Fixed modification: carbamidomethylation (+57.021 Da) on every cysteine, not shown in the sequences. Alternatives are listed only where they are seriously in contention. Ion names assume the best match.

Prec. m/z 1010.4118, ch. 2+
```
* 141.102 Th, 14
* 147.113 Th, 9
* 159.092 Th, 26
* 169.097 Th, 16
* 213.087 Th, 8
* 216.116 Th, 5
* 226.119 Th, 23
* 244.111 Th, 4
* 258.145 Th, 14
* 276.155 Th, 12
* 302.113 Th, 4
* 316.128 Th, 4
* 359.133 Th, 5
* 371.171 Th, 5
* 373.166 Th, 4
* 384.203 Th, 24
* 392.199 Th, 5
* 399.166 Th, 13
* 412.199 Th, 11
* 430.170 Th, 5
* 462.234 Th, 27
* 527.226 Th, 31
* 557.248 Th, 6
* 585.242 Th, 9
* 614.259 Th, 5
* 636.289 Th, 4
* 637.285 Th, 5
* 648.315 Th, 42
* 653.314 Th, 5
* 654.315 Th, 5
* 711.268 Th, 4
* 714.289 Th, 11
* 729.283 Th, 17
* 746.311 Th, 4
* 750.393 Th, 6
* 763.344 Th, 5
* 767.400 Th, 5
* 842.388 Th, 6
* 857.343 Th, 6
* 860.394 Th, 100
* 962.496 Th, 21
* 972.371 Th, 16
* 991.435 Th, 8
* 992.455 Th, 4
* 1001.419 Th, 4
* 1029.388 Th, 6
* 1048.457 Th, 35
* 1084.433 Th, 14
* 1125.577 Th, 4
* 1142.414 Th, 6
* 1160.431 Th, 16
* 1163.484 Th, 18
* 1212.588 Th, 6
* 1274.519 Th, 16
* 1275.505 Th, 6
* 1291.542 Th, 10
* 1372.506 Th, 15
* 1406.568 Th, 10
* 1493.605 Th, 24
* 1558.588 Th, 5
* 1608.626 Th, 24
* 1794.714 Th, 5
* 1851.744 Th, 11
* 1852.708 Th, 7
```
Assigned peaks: {"141.102": "a2", "147.113": "y1", "159.092": "Imm-W", "169.097": "b2", "213.087": "PD internal", "226.119": "b3", "258.145": "y2-H2O", "276.155": "y2", "302.113": "WD internal", "316.128": "WE internal", "359.133": "GWD internal", "373.166": "WW internal", "384.203": "a4", "399.166": "PDW internal", "412.199": "b4", "430.170": "AGWD internal", "462.234": "y3", "527.226": "b5", "585.242": "PDWW internal", "614.259": "b6", "648.315": "y4", "711.268": "b7-H2O", "714.289": "PDWWE internal", "729.283": "b7", "746.311": "y5-NH3", "763.344": "y5", "842.388": "y6-H2O", "857.343": "b8", "860.394": "y6", "972.371": "b9", "991.435": "y7", "1029.388": "b10", "1048.457": "y8", "1142.414": "b11-H2O", "1160.431": "b11", "1163.484": "y9", "1274.519": "y10-NH3", "1291.542": "y10", "1372.506": "b13", "1406.568": "y11", "1493.605": "y12", "1558.588": "b14", "1608.626": "y13", "1794.714": "y14", "1851.744": "y15"}
Putative peptide: PAGWDSDQDGMPDWWEK - firm, 99%
Chemical formula: C90H118N22O30S; Theoretical neutral mass: 2018.8105 Da; Precursor error: -0.7 ppm; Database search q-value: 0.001; Species: Segatella baroniae; Precursor neutral mass: 2018.809 Da

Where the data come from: Species sampled: Segatella baroniae B14. For digestion, trypsin was used. Peptides were fragmented with HCD and the spectra were recorded on Q Exactive HF.